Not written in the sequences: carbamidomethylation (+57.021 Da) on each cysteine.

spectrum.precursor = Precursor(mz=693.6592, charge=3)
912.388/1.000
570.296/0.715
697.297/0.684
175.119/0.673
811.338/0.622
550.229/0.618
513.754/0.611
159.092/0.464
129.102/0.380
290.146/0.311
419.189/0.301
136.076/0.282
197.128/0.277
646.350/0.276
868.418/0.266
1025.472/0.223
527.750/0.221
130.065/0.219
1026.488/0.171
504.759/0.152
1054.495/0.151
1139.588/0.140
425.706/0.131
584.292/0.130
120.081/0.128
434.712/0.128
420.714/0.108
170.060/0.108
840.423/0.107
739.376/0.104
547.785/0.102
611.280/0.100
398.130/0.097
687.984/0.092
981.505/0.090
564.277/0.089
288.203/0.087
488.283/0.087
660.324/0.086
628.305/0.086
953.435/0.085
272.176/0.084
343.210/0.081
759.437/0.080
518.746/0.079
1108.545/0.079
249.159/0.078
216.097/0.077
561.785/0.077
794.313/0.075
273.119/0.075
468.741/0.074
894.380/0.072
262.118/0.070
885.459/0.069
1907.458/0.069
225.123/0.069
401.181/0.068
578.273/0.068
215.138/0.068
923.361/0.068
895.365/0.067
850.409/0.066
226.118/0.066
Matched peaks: 175.119 = y1 | 290.146 = y2 | 419.189 = y3 | 550.229 = y4 | 697.297 = y5 | 811.338 = y6 | 912.388 = y7 | 1025.472 = y8 | 225.123 = b2 | 611.280 = b5 | 739.376 = b6 | 868.418 = b7 | 434.712 = b7^2 | 1054.495 = b8 | 527.750 = b8^2 | 584.292 = b9^2 | 273.119 = y2-NH3 | 401.181 = y3-H2O | 794.313 = y6-NH3 | 894.380 = y7-H2O | 895.365 = y7-NH3 | 850.409 = b7-H2O | 425.706 = b7-H2O^2 | 518.746 = b8-H2O^2 | 197.128 = a2 | 840.423 = a7 | 687.984 = precursor-NH3^3 | 215.138 = internal-LT | 216.097 = internal-TN | 262.118 = internal-NF | 120.081 = immonium F | 159.092 = immonium W
Call: [-17.0265]-QIDDRKEWLTNFMEDR
Confidence: very high
Modified residues: cyclisation to pyroglutamate on the N-terminus; Monoisotopic mass: 2077.9527 Da; Precursor mass error: +1.5 ppm; Bonds covered: 12 of 15; Source protein: DNA topoisomerase 2-alpha (TOP2A, P11388); Location: 657-672; Observed mass: 2077.956 Da

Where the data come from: Sample from Homo sapiens. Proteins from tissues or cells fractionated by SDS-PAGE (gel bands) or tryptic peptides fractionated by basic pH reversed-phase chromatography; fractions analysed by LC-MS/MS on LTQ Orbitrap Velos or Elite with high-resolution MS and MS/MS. Conditions of this sample: clinical group: histologically normal; time: fetal; material: ovary; extract: basic reversed-phase peptide fractionation; method: basic reversed-phase fractionation, LTQ Orbitrap Elite; fraction: 24. Digestion enzyme: trypsin. Fragmentation type: HCD.